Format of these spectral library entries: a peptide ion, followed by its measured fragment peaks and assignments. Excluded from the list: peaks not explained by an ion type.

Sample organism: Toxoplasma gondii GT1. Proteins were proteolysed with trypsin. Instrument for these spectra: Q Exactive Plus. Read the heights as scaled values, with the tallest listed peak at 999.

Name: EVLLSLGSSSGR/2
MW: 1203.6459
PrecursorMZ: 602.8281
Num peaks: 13
84.045 177 imm(E-H2O)
86.097 999 imm(L/I)
102.055 118 a1
175.119 152 y1
199.181 148 internal LL-CO
201.123 197 a2
227.175 52 internal LL
229.118 207 b2
550.256 193 y6
663.337 107 y7
750.370 307 y8
863.447 105 y9
976.531 45 y10
Confidence: 0.99